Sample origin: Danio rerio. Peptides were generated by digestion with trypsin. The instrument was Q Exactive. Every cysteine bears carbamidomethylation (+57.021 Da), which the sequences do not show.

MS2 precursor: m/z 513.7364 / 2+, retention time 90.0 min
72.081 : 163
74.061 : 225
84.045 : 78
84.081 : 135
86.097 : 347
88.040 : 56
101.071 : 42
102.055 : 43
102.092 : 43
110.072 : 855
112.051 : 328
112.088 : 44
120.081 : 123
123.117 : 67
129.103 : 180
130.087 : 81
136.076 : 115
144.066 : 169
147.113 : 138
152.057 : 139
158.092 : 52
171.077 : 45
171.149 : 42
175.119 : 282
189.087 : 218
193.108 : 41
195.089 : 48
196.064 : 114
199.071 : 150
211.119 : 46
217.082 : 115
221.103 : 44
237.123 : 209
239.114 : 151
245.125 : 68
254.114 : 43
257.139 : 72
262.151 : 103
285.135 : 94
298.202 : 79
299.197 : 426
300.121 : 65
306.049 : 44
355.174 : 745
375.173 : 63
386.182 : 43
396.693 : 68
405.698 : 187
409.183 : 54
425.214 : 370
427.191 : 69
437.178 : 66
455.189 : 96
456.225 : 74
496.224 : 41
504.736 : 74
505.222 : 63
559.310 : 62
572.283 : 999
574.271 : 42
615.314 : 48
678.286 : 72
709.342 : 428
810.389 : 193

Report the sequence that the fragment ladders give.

The precursor at m/z 513.7364 with charge 2+ has a neutral mass of 1025.458 Da.

y series read C-terminus first; origin at water plus a proton (19.018):
y1 175.119: +156.101 = R
y2 262.151: +87.032 = S
y3 425.214: +163.063 = Y
y4 572.283: +147.069 = F
y5 709.342: +137.059 = H
y6 810.389: +101.047 = T
From the last y ion to the intact peptide (MH+): 216.08 = a mass that would fit D + T, or E + S

b series, read from the N-terminus, beginning at a proton (1.007):
b2 217.082: +216.075 = a mass that would fit D + T, or E + S
b4 455.189: +238.107 = a mass that would fit H + T

These steps get as far as (216.075 Da)THFYSR, leaving the gaps open.

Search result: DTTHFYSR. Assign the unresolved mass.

DT weighs 216.075, for the gap of 216.075.
The peptide's calculated mass is 1025.457 Da.

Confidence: 0.99
Fragment assignments:
mz,ion
74.061,immonium T
88.040,a(1)
110.072,immonium H
112.088,immonium R-NH3
120.081,immonium F
136.076,immonium Y
158.092,y(1)-NH3
175.119,y(1)
189.087,a(2)
199.071,b(2)-H2O
211.119,int(TH-CO)
217.082,b(2)
221.103,int(TH-H2O)
239.114,int(TH)
245.125,y(2)-NH3
257.139,int(HF-CO)
262.151,y(2)
285.135,int(HF)
300.121,b(3)-H2O
355.174,y(5) 2+
386.182,int(THF)
396.693,y(6)-H2O 2+
405.698,y(6) 2+
425.214,y(3)
427.191,a(4)
437.178,b(4)-H2O
455.189,b(4)
456.225,y(7) 2+
505.222,precursor-NH3 2+
572.283,y(4)
709.342,y(5)
810.389,y(6)